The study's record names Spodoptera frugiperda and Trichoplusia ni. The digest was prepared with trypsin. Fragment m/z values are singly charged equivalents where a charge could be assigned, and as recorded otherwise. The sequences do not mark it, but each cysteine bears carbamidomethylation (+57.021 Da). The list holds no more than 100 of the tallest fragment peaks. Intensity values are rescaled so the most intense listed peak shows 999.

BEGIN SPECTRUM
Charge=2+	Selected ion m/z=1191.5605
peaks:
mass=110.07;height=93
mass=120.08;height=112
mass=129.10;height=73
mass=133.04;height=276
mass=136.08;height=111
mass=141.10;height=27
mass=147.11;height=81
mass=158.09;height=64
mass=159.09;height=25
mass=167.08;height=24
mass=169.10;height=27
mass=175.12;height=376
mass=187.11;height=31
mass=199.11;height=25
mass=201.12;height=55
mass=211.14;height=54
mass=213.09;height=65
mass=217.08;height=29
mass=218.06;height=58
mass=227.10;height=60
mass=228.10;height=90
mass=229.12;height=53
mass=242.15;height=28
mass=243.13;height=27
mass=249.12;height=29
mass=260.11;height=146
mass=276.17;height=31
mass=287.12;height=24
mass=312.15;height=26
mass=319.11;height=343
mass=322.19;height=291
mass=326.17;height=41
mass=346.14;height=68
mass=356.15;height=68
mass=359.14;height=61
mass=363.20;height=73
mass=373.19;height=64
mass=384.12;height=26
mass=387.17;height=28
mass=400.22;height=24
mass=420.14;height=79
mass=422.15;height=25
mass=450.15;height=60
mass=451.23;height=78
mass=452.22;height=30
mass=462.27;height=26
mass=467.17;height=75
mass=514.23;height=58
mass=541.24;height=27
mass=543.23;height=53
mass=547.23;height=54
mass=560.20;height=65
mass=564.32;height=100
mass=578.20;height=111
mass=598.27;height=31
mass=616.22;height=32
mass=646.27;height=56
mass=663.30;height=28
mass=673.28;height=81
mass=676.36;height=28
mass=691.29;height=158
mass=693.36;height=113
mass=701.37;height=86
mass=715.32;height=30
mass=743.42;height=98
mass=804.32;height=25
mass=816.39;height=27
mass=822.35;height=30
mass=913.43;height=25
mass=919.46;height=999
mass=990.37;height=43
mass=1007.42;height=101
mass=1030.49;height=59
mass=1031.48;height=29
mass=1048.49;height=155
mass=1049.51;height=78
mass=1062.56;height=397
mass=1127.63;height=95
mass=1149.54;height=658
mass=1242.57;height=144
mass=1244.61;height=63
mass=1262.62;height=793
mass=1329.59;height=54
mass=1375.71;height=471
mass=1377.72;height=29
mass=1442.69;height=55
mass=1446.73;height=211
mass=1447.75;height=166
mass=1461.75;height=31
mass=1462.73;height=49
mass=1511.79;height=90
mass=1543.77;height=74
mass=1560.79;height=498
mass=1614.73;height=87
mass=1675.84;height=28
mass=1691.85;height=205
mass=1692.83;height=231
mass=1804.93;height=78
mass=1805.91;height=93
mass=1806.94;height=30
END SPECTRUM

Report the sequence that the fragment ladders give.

The precursor sits at m/z 1191.5605 with charge 2+, so the neutral mass is 2381.106 Da.

y ladder (C-terminus first), start = water + proton (19.018):
y1 175.12: +156.10 = R
y2 322.19: +147.07 = F
y3 451.23: +129.04 = E
y4 564.32: +113.09 = L/I
y5 693.36: +129.04 = E
y7 919.46: +226.10 = a gap that could be E + P
y8 1048.49: +129.03 = E
y9 1149.54: +101.05 = T
y10 1262.62: +113.08 = L/I
y11 1375.71: +113.09 = L/I
y12 1446.73: +71.02 = A
y13 1560.79: +114.06 = N
y14 1691.85: +131.06 = M
y15 1804.93: +113.08 = L/I
MH+ - last y ion: 577.18 = a gap, not read here

b ladder from the N-terminus, baseline proton = 1.007:
b 319.11: +318.10 = a gap, not read here
b 450.15: +131.04 = M
b 578.20: +128.05 = Q
b 691.29: +113.09 = L/I
b 822.35: +131.06 = M
b 1007.42: +185.07 = a gap that could be A + N, or G + Q

What the steps support is <gap 318.10>MQLMNALLTE<gap 226.10>ELEFR; they leave the rest open. I and L are not distinguished.

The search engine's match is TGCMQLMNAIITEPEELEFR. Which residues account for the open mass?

The gap of 318.10 is TGC[Carbamidomethyl], calculated 318.100.
The gap of 226.10 is PE, calculated 226.095.
Calculated mass 2381.107 Da; observed 2381.106 Da.

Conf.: 99%
Annotated peaks: 120.08 immonium F; 133.04 immonium C(cam); 158.09 y1-17; 175.12 y1; 199.11 internal EP-28; 218.06 internal GC; 227.10 internal EP; 242.15 internal QL; 243.13 internal EL; 260.11 internal MQ; 319.11 b3; 322.19 y2; 373.19 internal MQL; 420.14 internal CMQ; 422.15 a4; 450.15 b4; 451.23 y3; 560.20 b5-18; 564.32 y4; 578.20 b5; 598.27 internal PEELE; 673.28 b6-18; 691.29 b6; 693.36 y5; 804.32 b7-18; 822.35 b7; 919.46 y7; 990.37 b9-17; 1007.42 b9; 1030.49 y8-18; 1031.48 y8-17; 1048.49 y8; 1149.54 y9; 1244.61 y10-18; 1262.62 y10; 1375.71 y11; 1446.73 y12; 1543.77 y13-17; 1560.79 y13; 1691.85 y14; 1804.93 y15